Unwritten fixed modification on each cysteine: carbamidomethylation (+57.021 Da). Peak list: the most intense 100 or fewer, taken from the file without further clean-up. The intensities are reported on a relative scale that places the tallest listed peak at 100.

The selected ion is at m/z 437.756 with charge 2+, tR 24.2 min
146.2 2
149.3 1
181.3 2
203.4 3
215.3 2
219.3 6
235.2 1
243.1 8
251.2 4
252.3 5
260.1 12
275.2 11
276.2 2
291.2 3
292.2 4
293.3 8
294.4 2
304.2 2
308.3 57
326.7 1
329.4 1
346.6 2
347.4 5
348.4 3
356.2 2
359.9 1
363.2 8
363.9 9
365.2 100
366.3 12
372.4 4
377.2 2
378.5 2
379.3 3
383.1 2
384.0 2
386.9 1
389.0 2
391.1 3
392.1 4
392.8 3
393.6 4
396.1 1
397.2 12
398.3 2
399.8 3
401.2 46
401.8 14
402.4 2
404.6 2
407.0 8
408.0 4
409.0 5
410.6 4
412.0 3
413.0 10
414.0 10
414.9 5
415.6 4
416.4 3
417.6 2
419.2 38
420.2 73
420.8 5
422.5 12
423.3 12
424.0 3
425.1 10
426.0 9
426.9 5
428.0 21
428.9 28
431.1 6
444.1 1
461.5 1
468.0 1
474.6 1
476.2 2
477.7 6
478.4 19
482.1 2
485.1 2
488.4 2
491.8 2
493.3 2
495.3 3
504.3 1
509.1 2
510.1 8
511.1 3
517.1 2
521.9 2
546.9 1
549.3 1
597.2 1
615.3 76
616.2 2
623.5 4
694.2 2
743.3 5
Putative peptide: MQHLIAR[+6.0201]
Estimated confidence: 99%
Competing matches: nothing close
Mods: a heavy SILAC label on R7 | Theoretical neutral mass: 873.4950 Da | Explained intensity: 42% | From protein: Pyruvate kinase PKM (Pkm, P52480) | Residues: 377-383 | Order not fixed by the main ion series: M1-Q2, A6-R7
Interpreted peaks:
m/z 243.1: b2-NH3
m/z 252.3: y2
m/z 260.1: b2
m/z 308.3: y5++
m/z 365.2: y3
m/z 366.3: y3 isotope
m/z 397.2: b3
m/z 398.3: b3 isotope
m/z 428.9: p-H2O++
m/z 478.4: y4
m/z 493.3: b4-NH3
m/z 510.1: b4
m/z 511.1: b4 isotope
m/z 615.3: y5
m/z 616.2: y5 isotope
m/z 623.5: b5

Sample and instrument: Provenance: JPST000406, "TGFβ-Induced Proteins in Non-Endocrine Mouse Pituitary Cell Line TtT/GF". The sample analysed here came from Mus musculus. Experimental condition: strain: TtT/GF; material: cultured cells; silac mix: vehicle (light) and SB431542 TGFβ receptor I inhibitor (heavy); fraction: fraction 19. The enzyme used for digestion was trypsin. Acquisition instrument: LTQ Orbitrap. Fragment masses are of low resolution, good to about 0.5 m/z.